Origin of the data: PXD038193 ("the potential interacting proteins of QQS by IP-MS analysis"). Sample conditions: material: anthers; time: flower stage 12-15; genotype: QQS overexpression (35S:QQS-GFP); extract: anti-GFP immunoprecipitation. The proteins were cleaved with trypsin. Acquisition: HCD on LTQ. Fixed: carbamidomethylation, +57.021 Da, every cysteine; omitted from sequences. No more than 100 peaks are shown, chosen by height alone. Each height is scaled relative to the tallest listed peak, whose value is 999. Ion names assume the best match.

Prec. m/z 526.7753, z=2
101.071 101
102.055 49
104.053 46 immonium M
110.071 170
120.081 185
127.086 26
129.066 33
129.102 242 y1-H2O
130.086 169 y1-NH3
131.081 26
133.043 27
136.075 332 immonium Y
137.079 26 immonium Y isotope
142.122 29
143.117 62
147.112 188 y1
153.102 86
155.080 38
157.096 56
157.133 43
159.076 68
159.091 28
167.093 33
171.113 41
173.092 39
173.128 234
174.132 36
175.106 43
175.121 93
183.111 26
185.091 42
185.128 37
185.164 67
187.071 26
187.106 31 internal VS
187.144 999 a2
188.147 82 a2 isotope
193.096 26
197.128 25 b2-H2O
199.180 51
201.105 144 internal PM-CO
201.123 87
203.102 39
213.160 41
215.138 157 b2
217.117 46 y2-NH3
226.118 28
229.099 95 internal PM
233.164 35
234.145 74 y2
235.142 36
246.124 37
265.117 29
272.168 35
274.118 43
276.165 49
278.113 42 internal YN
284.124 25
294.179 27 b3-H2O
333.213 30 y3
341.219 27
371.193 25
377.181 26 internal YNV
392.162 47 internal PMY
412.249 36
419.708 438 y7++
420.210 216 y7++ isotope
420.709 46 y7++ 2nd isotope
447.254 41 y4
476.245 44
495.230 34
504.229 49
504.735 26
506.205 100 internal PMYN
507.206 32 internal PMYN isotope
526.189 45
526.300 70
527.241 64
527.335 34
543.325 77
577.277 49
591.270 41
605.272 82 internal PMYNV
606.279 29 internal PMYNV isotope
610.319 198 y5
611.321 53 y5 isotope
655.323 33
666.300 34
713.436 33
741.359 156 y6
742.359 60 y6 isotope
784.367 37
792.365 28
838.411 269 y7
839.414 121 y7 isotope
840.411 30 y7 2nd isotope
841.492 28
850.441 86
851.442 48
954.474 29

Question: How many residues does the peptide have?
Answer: It contains 9 residues.

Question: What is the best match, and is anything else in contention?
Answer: TIPMYNVSK
Est. probability: 99%
Runners-up: none

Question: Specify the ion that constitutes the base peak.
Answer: Assignment for m/z 187.144: a2, i.e. the first 2 residues (TI), charge 1+, minus CO.